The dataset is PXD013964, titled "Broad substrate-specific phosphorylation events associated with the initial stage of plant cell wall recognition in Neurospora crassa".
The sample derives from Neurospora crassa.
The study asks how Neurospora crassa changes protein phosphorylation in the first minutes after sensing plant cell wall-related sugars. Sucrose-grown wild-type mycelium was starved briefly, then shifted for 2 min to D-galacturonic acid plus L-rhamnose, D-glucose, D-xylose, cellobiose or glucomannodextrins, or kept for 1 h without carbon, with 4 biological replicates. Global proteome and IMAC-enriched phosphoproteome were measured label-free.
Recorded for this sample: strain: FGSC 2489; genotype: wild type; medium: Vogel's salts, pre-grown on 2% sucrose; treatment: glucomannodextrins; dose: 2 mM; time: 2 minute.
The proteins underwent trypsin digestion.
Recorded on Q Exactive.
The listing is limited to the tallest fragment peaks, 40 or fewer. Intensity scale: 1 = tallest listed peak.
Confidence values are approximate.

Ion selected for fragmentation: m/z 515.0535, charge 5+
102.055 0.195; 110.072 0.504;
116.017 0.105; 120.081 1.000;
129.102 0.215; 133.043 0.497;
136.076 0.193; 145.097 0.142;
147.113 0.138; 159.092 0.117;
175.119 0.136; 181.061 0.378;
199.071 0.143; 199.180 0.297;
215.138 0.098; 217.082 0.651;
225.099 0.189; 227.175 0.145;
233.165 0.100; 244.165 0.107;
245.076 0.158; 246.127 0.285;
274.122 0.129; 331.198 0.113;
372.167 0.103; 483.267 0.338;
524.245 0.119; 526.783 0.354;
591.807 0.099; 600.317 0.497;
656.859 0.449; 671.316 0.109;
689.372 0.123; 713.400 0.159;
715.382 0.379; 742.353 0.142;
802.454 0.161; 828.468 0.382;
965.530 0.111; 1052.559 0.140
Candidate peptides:
* DEGLHTDFAC[+57.0215]LLFSHLNNRPSK: very likely, 90%
Monoisotopic mass: 2570.2336 Da | Precursor mass error: -1.0 ppm | Matched intensity: 78% | Bonds covered: 10 of 21 | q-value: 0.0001 | From protein: Ribonucleoside-diphosphate reductase small chain (rnr-2, Q9C167) | Position in protein: 273-294 | Species: Neurospora crassa | Neutral mass: 2570.231 Da
Identified fragments: 102.055: immonium E, 110.072: immonium H, 120.081: immonium F, 129.102: y1-H2O, 133.043: immonium C(cam), 147.113: y1, 199.180: int LL-CO, 217.082: a2, 225.099: int SH, 227.175: int LL, 245.076: b2, 246.127: int C[+57.0215]L-CO, 274.122: int C[+57.0215]L, 331.198: y3, 372.167: int FSH, 483.267: y8^2, 526.783: y9^2, 591.807: y10-NH3^2, 600.317: y10^2, 656.859: y11^2, 713.400: y12^2, 715.382: y6, 828.468: y7, 965.530: y8, 1052.559: y9